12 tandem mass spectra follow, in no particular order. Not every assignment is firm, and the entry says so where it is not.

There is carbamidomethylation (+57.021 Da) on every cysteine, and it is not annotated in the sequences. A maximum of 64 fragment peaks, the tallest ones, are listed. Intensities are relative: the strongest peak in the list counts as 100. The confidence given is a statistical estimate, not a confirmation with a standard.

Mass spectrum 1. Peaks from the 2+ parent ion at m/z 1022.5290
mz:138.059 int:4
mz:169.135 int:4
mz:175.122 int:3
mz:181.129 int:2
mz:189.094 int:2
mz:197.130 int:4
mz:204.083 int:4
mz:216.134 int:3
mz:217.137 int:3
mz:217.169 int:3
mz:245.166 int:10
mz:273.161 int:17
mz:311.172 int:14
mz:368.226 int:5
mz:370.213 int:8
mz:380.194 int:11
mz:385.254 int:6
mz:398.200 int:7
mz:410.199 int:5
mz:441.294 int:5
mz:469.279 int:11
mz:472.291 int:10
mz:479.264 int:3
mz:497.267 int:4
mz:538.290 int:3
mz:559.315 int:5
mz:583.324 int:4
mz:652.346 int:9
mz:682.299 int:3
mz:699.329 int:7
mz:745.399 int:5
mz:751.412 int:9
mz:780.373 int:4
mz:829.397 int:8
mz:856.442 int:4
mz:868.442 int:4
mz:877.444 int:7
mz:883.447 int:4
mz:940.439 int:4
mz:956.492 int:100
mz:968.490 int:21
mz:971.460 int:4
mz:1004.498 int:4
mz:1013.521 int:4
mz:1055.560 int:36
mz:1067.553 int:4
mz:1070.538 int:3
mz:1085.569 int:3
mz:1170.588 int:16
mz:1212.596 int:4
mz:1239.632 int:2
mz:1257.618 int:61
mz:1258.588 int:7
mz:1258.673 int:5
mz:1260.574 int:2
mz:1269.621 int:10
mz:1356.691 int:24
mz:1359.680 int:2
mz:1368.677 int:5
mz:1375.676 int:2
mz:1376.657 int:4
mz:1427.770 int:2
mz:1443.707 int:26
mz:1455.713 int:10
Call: unknown
Observed mass: 2043.043 Da

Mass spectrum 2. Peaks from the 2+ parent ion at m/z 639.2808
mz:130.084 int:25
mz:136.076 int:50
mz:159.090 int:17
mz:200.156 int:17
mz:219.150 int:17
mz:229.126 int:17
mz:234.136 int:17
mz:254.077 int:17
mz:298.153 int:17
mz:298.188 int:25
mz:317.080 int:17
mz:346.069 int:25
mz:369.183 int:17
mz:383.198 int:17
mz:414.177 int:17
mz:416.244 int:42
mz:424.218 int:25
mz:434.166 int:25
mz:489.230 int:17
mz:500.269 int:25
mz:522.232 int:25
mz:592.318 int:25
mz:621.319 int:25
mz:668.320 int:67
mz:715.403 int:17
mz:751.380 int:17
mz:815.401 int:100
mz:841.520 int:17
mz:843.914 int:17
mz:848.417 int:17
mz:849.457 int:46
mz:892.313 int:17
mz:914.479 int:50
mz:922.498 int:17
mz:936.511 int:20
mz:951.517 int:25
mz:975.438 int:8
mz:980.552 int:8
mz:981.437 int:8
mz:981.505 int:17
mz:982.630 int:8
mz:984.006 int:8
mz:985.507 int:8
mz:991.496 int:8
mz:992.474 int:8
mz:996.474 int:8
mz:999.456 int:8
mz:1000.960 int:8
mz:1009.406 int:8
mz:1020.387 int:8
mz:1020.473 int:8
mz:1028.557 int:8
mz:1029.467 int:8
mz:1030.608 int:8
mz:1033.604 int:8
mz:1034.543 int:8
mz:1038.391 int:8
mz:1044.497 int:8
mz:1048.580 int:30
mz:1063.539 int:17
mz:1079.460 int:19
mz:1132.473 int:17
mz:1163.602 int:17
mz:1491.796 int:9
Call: unassigned
Observed mass: 1276.547 Da

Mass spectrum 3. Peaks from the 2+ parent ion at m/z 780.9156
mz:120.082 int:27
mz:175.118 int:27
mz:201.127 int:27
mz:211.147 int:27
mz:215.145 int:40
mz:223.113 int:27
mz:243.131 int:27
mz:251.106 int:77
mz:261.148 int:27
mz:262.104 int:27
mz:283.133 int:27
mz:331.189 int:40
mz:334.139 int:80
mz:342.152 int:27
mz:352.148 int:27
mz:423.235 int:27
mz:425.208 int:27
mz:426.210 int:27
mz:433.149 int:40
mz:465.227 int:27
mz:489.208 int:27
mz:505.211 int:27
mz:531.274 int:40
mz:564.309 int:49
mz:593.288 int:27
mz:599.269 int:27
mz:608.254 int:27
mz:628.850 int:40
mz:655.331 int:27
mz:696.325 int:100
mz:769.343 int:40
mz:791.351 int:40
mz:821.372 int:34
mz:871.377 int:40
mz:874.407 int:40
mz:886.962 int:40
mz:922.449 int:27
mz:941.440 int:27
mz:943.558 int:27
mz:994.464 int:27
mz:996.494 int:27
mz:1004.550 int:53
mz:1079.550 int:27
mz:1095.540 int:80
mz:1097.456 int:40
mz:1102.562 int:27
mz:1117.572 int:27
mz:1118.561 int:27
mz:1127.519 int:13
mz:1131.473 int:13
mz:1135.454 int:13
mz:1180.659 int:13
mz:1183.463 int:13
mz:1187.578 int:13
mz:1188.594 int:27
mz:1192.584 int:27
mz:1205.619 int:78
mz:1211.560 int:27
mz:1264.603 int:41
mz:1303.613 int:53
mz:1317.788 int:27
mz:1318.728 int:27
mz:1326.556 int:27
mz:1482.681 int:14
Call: no confident match
Observed mass: 1559.817 Da

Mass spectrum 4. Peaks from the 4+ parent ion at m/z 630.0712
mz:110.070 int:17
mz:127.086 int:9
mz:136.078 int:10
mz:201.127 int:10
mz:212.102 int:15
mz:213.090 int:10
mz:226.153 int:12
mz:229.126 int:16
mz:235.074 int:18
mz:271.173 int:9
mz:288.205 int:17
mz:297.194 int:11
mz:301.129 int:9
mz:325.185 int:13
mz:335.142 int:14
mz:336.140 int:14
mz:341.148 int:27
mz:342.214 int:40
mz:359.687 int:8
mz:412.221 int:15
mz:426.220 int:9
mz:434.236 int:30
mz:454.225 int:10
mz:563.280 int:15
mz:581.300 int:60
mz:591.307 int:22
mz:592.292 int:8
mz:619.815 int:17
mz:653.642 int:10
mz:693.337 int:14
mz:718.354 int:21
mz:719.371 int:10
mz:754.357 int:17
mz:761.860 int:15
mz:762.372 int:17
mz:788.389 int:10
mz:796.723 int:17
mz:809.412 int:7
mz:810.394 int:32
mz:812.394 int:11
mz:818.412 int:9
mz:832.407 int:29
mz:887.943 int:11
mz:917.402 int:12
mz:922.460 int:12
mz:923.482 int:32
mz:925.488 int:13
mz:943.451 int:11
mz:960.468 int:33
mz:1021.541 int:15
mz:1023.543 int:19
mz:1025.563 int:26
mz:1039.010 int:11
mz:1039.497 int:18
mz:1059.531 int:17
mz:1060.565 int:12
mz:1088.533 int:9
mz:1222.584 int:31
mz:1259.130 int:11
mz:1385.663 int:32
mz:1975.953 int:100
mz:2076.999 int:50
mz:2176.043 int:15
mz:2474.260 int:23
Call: none found
Observed mass: 2516.256 Da

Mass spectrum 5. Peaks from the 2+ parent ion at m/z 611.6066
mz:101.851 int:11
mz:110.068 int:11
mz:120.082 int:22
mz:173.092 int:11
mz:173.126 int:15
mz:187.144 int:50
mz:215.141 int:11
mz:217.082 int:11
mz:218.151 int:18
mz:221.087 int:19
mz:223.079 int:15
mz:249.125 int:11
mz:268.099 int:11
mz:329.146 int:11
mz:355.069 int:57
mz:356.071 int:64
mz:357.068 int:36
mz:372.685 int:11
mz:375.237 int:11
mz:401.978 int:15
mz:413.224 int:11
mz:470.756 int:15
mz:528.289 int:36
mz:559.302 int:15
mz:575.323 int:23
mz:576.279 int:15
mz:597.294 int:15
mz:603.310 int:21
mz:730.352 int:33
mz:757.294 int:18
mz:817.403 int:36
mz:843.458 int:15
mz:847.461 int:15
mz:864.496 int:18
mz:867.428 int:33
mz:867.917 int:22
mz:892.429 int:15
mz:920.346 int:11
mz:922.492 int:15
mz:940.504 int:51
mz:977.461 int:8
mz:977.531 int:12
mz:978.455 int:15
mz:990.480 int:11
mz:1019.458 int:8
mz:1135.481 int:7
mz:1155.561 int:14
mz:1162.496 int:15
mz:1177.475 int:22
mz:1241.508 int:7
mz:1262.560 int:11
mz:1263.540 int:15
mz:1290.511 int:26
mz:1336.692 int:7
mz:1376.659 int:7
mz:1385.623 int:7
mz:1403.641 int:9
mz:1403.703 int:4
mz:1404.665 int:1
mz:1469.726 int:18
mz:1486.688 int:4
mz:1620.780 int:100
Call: no peptide assigned
Observed mass: 1221.199 Da

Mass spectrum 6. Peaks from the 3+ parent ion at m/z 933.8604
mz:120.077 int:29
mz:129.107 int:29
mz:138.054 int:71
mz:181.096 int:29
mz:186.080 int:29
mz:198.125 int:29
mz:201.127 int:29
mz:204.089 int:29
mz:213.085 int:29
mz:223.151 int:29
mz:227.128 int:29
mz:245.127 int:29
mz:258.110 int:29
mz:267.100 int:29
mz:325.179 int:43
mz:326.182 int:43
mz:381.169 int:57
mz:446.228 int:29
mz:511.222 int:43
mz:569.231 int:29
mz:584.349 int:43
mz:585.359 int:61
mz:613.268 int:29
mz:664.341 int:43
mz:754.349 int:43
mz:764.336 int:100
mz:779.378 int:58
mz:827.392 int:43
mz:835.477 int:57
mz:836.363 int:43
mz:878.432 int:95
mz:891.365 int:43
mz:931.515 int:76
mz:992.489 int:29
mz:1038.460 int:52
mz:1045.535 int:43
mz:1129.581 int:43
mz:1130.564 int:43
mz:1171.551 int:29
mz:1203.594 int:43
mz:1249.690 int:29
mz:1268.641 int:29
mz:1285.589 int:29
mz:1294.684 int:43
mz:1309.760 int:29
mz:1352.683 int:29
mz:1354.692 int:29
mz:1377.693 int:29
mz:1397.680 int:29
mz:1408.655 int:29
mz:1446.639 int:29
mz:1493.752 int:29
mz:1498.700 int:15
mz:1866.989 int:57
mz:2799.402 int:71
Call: unknown
Observed mass: 2798.559 Da

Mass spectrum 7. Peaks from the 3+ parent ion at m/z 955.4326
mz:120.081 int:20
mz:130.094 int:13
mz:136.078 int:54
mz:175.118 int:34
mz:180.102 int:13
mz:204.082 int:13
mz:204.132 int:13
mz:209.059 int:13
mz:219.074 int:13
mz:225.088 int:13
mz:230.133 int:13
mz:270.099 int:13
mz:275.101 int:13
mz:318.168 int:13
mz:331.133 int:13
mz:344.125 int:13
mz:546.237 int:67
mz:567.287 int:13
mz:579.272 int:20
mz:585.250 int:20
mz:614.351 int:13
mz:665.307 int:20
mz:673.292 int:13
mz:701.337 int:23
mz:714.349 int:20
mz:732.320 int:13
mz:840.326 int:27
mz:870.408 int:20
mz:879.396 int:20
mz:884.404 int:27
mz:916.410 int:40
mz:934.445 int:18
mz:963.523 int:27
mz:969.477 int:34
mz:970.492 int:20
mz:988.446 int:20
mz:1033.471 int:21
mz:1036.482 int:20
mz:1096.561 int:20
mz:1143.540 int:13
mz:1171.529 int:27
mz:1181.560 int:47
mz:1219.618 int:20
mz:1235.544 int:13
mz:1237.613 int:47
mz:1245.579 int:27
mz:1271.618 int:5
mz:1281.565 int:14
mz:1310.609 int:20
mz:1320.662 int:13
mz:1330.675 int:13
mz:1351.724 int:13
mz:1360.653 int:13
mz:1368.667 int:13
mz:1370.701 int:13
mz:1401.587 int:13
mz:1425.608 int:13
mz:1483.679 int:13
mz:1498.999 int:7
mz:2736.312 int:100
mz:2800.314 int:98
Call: (pyro)-QRYDFM(ox)IFAYREPDYSYQM(ox)AVR
Est. probability: 0.90
Chemical formula: C130H182N32O38S2; Explained intensity: 32%; Observed mass: 2863.276 Da
Peak labels: imm F = 120.081; imm Y = 136.078; y(1) = 175.118; b(4) = 546.237; b(6) = 840.326; y(7) = 870.408; b(14)²⁺ = 916.410; y(8)-CH4SO = 969.477; y(8) = 1033.471; b(8)-CH4SO = 1036.482; b(9) = 1171.529; y(10)-CH4SO = 1181.560; y(10) = 1245.579

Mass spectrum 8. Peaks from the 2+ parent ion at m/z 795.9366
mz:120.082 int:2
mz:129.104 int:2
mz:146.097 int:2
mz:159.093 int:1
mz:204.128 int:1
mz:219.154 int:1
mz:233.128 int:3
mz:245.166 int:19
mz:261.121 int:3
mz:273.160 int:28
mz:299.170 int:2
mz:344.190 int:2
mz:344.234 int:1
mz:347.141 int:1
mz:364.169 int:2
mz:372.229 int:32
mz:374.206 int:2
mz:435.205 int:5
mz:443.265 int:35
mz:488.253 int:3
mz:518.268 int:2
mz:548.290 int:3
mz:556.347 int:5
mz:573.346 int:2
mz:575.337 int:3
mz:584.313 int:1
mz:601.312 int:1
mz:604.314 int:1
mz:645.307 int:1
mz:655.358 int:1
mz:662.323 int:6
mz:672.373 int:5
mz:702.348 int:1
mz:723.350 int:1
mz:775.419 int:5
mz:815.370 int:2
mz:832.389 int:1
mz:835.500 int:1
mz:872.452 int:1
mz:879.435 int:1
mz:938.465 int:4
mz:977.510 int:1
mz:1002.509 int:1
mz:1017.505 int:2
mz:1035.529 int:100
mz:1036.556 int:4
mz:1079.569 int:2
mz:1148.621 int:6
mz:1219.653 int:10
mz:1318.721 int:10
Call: no confident match
Observed mass: 1589.859 Da

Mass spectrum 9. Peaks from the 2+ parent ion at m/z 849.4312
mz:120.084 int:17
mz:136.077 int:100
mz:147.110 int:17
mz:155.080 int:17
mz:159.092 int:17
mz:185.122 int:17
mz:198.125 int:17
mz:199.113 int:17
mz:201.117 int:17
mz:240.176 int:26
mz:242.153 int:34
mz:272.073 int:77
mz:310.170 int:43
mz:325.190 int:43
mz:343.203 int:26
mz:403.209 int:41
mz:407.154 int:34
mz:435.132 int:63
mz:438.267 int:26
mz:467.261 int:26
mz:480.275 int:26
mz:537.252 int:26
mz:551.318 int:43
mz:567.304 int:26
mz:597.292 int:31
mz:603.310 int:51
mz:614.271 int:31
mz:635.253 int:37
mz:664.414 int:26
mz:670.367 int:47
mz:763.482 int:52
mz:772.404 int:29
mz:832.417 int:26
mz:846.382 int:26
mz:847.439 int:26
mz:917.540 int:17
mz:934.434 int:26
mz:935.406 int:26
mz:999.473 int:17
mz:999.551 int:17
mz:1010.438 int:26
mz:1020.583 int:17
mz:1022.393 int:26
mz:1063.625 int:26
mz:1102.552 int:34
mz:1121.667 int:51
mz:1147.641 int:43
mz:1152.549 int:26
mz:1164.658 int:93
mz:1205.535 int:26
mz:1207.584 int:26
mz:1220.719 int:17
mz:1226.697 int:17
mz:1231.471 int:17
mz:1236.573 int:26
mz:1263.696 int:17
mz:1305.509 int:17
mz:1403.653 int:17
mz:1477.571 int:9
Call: no peptide assigned
Observed mass: 1696.848 Da

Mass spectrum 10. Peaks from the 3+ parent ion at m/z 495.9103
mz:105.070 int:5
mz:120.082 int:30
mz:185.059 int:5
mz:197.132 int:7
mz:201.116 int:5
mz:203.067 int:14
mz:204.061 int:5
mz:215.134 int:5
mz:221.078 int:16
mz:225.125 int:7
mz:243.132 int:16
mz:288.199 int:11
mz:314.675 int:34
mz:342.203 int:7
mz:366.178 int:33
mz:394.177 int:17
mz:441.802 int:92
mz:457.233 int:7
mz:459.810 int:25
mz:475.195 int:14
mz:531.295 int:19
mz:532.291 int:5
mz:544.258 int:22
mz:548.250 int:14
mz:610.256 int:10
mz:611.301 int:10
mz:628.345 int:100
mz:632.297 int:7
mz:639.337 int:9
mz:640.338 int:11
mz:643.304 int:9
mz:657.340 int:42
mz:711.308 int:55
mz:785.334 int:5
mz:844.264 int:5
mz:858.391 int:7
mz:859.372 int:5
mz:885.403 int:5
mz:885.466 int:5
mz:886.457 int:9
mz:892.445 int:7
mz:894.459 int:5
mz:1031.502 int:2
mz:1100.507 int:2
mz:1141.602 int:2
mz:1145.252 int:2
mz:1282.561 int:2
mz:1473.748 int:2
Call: no peptide assigned
Observed mass: 1484.709 Da

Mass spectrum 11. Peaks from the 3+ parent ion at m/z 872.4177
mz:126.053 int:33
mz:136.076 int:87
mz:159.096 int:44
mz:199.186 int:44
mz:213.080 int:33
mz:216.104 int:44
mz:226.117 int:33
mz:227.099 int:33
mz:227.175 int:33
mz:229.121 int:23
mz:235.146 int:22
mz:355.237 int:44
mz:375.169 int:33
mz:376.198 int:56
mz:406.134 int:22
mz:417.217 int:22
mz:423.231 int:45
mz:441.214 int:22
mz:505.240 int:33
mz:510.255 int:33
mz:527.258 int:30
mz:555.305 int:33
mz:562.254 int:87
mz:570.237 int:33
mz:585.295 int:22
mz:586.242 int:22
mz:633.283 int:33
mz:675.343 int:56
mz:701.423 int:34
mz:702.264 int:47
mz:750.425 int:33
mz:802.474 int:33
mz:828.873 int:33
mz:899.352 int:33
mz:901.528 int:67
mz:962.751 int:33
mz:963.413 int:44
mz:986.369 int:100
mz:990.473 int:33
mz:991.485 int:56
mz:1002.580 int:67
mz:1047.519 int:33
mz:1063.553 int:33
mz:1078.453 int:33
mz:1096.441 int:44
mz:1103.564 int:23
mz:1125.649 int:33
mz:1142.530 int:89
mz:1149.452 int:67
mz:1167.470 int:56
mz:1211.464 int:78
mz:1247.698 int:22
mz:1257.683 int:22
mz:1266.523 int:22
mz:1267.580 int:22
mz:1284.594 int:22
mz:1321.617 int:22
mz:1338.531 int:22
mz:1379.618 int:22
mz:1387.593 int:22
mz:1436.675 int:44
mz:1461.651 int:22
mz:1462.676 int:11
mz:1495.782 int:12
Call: unknown
Observed mass: 2614.231 Da

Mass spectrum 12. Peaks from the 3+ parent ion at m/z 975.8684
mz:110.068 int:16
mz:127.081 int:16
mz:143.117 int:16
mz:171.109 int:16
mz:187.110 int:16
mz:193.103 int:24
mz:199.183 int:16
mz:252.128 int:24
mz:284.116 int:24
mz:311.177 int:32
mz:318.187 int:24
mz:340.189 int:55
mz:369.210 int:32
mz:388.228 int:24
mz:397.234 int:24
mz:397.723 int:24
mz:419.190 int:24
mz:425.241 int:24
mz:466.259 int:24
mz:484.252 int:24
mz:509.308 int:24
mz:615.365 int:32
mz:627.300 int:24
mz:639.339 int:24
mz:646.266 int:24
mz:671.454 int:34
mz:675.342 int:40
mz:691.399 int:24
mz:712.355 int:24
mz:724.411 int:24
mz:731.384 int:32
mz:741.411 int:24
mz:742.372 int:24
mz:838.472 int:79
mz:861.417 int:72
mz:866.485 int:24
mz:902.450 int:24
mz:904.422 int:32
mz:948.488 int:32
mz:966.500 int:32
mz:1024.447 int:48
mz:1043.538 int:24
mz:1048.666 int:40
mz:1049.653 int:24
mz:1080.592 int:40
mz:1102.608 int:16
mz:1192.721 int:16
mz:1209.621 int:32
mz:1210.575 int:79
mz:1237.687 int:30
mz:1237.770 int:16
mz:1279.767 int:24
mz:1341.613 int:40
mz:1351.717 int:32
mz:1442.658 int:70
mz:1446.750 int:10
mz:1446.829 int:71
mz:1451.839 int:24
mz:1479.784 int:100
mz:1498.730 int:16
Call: unknown
Observed mass: 2924.583 Da

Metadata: Organism: Sus scrofa domesticus. Sample conditions: material: spermatozoa. Proteolysis was carried out with trypsin. Source instrument: TripleTOF 5600.